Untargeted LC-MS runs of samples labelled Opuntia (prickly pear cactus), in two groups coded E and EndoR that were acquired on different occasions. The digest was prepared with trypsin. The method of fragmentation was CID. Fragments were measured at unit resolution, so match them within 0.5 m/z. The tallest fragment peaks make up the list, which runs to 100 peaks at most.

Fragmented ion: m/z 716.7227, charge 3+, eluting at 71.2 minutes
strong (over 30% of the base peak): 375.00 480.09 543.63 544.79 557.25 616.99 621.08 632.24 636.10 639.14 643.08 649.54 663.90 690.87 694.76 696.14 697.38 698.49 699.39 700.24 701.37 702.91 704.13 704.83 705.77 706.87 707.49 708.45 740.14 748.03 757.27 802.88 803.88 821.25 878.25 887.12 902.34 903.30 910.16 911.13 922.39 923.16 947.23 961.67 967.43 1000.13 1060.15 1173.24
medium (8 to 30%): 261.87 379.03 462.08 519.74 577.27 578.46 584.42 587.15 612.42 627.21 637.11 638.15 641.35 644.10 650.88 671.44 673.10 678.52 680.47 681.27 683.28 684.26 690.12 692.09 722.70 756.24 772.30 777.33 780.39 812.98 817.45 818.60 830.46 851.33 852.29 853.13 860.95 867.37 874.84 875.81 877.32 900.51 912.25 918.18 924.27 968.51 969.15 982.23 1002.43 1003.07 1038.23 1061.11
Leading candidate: TTLVEPTSGNTGIGLAFIAASK
Estimated confidence: 90%
Other candidates: none
PTMs: none | Molecular formula: C95H158N24O32 | Monoisotopic mass: 2147.1474 Da | Explained intensity: 12% | Backbone bonds with an ion: 11 of 21 | Stretches of unproven order: T1-V4, S8-G9, N10-I13, G14-L15, A20-K22
Interpreted peaks: [(707.49, "y7"), (877.32, "y9"), (632.24, "y13^2"), (704.13, "y15^2"), (802.88, "y17^2"), (867.37, "y18^2"), (641.35, "b6"), (757.27, "b16^2"), (830.46, "b17^2"), (887.12, "b18^2"), (922.39, "b19^2")]